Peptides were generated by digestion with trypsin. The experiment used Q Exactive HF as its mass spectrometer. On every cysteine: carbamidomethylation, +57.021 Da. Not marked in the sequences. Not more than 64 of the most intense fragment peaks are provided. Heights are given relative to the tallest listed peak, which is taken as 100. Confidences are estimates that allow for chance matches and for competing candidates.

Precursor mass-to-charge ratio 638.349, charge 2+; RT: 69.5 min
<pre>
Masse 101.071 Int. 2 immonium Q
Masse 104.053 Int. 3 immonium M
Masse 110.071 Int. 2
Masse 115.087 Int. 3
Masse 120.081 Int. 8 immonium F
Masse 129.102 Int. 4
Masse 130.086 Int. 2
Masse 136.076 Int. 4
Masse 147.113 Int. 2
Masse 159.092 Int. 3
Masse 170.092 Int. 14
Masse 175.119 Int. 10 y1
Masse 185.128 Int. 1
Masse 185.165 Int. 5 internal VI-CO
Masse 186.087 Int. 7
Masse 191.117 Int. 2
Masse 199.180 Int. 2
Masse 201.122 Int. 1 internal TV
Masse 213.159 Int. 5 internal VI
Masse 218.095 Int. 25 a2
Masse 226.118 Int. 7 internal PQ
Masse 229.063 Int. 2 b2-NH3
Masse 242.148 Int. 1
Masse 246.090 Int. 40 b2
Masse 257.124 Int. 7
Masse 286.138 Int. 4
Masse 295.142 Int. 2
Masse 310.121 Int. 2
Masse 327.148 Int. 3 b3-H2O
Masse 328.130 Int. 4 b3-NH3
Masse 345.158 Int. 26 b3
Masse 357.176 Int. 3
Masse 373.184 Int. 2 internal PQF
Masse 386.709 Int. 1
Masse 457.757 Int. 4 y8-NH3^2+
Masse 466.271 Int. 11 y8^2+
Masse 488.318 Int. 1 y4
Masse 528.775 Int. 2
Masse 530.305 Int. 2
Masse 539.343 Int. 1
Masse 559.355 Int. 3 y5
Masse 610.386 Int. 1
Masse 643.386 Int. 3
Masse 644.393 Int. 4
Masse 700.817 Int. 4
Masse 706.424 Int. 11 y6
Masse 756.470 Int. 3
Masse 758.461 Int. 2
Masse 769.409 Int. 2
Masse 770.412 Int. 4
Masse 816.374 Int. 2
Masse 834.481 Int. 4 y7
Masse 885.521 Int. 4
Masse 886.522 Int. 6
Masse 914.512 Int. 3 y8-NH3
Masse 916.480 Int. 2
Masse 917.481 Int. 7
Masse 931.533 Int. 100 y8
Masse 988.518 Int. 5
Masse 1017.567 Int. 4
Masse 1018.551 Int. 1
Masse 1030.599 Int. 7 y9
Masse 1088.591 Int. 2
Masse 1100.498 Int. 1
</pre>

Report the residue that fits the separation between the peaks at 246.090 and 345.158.
Measured gap 99.068 versus residue mass 99.068: a match to valine (V).

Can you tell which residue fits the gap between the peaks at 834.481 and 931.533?
The residue mass of proline (P) is 97.053, which matches the gap of 97.052.

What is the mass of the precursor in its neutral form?
That works out to 1274.683 Da: (m/z − 1.00728) × 2.

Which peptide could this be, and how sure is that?
NMVPQFATVIR
ID confidence: very high, 99%
Other candidates: none close

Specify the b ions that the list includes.
b2 and b3.

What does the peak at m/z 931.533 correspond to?
The annotation at m/z 931.533 is y8, which stands for the last 8 residues (PQFATVIR), charge 1+.

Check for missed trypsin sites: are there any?
No, none.

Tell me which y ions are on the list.
y1, y4, y5, y6, y7, y8 and y9.